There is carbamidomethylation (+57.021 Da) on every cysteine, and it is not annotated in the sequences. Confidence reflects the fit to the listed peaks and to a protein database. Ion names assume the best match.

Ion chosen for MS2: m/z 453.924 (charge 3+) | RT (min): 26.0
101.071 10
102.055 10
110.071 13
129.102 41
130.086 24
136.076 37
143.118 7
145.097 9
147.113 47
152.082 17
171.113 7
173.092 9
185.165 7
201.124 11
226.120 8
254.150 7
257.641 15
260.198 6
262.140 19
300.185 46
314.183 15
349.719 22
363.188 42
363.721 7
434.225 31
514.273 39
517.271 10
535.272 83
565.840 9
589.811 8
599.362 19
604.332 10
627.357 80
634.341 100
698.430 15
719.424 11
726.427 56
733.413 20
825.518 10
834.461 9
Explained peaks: {"101.07": "imm Q", "129.10": "y(1)-H2O", "130.09": "y(1)-NH3", "147.11": "y(1)", "173.09": "y(3)-H2O++", "201.12": "internal VT", "257.64": "b(4)++", "262.14": "y(2)", "314.18": "b(5)++", "363.19": "y(3)", "363.72": "b(6)++", "434.23": "y(4)", "514.27": "b(4)", "535.27": "y(5)", "599.36": "a(5)", "627.36": "b(5)", "634.34": "y(6)", "698.43": "a(6)", "726.43": "b(6)", "733.41": "y(7)"}
Possible sequences:
1. TQRQLVVTATDK (0.99)
Protein: Rho GTPase-activating protein 5 (ARHGAP5, Q13017) | Position in protein: 264-275 | Stretches of unproven order: T1-Q4

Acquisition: The sample was obtained from Homo sapiens. The proteins had been digested by trypsin. The method of fragmentation was HCD.